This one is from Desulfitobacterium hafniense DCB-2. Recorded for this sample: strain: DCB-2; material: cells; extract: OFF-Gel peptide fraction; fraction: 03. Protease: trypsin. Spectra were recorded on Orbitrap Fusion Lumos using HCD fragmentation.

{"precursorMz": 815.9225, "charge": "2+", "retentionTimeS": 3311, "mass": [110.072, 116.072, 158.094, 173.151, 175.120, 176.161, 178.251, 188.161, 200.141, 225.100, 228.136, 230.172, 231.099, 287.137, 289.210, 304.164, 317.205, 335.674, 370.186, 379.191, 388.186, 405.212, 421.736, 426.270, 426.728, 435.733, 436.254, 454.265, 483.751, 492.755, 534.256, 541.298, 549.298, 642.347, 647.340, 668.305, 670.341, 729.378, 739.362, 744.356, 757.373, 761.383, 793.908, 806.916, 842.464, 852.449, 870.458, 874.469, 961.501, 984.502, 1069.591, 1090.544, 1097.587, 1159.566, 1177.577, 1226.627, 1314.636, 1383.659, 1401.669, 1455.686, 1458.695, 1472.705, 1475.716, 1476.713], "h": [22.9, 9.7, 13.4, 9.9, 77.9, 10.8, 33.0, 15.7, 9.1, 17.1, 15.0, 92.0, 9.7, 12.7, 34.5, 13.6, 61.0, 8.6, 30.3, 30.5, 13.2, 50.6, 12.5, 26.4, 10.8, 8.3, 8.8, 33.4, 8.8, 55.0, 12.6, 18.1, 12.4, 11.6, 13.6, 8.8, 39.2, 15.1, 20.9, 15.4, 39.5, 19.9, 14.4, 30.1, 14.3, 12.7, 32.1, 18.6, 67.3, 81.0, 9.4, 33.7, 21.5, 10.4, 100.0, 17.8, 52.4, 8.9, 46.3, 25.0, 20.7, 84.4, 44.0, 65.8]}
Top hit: (tmt)-SHSESINIETER, probability 99%
Mods: a TMT 6/10/11-plex tag on the N-terminus | Calculated monoisotopic mass: 1629.8161 Da | Error: +8.8 ppm | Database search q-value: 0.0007 | Organism: Desulfitobacterium hafniense | Observed mass: 1629.830 Da
Fragment assignments:
1177.577  y10
230.172  tag ion
984.502  b7
175.120  y1
961.501  y8
317.205  b1
492.755  b7++
1314.636  y11
405.212  y3
757.373  b5
670.341  b4
289.210  a1
1090.544  y9
454.265  b2
870.458  b6
806.916  parent-H2O++
426.270  a2
110.072  imm. H
1097.587  b8
739.362  b5-H2O
761.383  y6
874.469  y7
541.298  b3
1226.627  b9
225.100  HS internal
744.356  y6-NH3
729.378  a5
228.136  IN internal
842.464  a6
647.340  y5
304.164  y2
158.094  y1-NH3
388.186  y3-NH3
852.449  b6-H2O
287.137  y2-NH3
534.256  y4
549.298  b8++
642.347  a4
426.728  b6-H2O++
1159.566  y10-H2O
231.099  ET internal
1069.591  a8
200.141  IN-CO internal
483.751  b7-H2O++
436.254  b2-H2O
435.733  b6++